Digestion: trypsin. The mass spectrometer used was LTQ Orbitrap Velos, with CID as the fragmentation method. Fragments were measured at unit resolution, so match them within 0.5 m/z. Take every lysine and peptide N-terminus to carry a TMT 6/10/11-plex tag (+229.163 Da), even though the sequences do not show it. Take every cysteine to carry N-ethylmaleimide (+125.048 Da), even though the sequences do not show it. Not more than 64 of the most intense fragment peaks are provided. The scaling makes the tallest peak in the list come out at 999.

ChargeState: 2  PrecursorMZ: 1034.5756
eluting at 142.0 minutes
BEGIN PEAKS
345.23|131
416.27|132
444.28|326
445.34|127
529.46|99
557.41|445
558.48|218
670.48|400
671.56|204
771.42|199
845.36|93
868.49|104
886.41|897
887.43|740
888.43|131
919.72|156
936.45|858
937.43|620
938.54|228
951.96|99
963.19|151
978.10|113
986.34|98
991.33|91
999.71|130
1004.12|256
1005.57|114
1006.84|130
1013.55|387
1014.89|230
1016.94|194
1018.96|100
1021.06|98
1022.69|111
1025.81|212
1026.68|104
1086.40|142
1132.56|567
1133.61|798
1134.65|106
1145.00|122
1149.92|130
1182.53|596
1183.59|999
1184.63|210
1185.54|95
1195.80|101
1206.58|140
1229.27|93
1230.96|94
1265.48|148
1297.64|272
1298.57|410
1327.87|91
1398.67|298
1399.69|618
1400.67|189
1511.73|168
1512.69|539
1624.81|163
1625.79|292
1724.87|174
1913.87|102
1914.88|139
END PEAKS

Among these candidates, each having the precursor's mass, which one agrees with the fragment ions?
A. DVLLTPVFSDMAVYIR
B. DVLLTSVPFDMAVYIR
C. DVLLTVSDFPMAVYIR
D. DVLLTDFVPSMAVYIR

D.

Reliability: firm
Annotation:
936.45 y8
1182.53 y10
1297.64 y11
1398.67 y12
1511.73 y13
1624.81 y14
345.23 b1
444.28 b2
557.41 b3
670.48 b4
771.42 b5
886.41 b6
1132.56 b8
868.49 b6-H2O
1298.57 b10-H2O
416.27 a2
529.46 a3
1005.57 a7
1025.81 precursor-H2O^2
445.34 b2 isotope
558.48 b3 isotope
671.56 b4 isotope
937.43 y8 isotope